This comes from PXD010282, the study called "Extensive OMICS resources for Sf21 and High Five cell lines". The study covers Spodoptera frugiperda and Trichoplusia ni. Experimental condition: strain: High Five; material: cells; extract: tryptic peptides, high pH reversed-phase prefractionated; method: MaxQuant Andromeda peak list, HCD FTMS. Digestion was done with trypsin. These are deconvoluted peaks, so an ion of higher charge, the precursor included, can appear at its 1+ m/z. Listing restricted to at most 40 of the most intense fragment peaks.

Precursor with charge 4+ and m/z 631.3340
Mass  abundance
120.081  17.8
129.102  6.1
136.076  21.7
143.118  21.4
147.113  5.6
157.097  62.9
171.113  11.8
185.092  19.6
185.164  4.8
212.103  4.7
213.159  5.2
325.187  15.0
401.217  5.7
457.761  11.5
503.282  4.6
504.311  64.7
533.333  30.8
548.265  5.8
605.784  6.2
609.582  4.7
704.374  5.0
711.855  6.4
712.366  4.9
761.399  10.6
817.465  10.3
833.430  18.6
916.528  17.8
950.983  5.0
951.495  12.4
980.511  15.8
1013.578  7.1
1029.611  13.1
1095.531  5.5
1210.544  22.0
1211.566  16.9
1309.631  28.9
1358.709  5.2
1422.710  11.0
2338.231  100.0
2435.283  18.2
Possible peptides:
1. SPPNLLHEIVLVDDFSDKENLK [firm, 99%]
Elemental formula: C113H180N28O37
Share of listed intensity explained: 61%
Cleavages seen: 12 of 21
Neutral mass: 2521.307 Da
Peak assignments:
2338.231  y20
157.097  a2
1309.631  y11
1210.544  y10
185.092  b2
833.430  y7
2435.283  y21
120.081  immonium F
980.511  y8
325.187  int. PNL
1422.710  y12
761.399  y13²⁺
711.855  y12²⁺
605.784  y10²⁺
129.102  y1-H2O
548.265  y9²⁺
147.113  y1
1095.531  y9
213.159  int. IV
950.983  y16²⁺
704.374  int. PNLLHE
185.164  int. IV-CO
212.103  int. PN
503.282  y4